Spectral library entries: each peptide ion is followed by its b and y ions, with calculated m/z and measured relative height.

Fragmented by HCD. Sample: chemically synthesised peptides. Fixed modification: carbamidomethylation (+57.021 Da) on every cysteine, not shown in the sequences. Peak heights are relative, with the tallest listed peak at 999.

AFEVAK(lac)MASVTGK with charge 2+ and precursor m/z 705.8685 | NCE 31
147.113:262 y1
204.134:183 y2
219.113:999 b2
305.182:389 y3
348.155:691 b3
404.250:113 y4
447.224:234 b4
482.760:5 y9(2+)
491.282:302 y5
518.261:86 b5
553.781:2 b10(2+)
562.320:288 y6
604.305:60 b11(2+)
670.350:26 y12(2+)
693.360:427 y7
718.377:37 b6
849.417:26 b7
893.476:273 y8
920.455:3 b8
964.513:363 y9
1007.487:2 b9
1063.582:65 y10
1192.624:16 y11

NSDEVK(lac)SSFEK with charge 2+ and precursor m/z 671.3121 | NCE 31
147.113:640 y1
202.082:623 b2
276.155:136 y2
317.109:224 b3
373.172:40 b6(2+)
423.224:136 y3
446.152:190 b4
448.740:14 y7(2+)
510.256:242 y4
545.220:14 b5
597.288:629 y5
614.291:40 y10(2+)
797.404:999 y6
896.472:447 y7
1025.515:428 y8
1140.542:412 y9
1227.574:59 y10

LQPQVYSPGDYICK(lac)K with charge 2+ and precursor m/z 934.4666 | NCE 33
147.113:163 y1
242.150:759 b2
339.203:824 b3
467.261:999 b4
566.330:720 b5
651.805:845 y10(2+)

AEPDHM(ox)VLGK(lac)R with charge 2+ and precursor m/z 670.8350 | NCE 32
175.119:319 y1
201.087:192 b2
298.140:467 b3
432.257:248 y3
464.755:190 y7(2+)
522.269:71 y8(2+)
545.341:158 y4
550.226:50 b5
570.795:999 y9(2+)
644.409:278 y5
697.261:30 b6
791.444:260 y6
796.329:23 b7
909.413:30 b8
928.503:53 y7
1043.530:7 y8
1140.583:74 y9
1166.551:17 b10

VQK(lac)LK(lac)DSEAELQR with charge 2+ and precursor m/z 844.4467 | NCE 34
175.119:282 y1
228.134:229 b2
303.178:76 y2
416.262:183 y3
428.250:533 b3
545.304:88 y4
616.341:150 y5
745.384:86 y6
832.416:464 y7
947.443:723 y8
1147.559:999 y9
1260.643:684 y10
1460.759:570 y11

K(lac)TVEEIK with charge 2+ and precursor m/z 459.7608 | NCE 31
147.113:965 y1
260.197:670 y2
302.171:329 b2
309.179:7 y5(2+)
330.166:159 b5(2+)
389.239:237 y3
518.282:250 y4
530.282:222 b4
617.350:999 y5
659.325:187 b5
718.398:889 y6
772.409:27 b6

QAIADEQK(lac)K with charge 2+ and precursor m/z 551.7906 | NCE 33
147.113:142 y1
200.103:8 b2
313.187:9 b3
384.224:27 b4
475.287:261 y3
499.251:9 b5
604.330:268 y4
628.294:9 b6
719.357:999 y5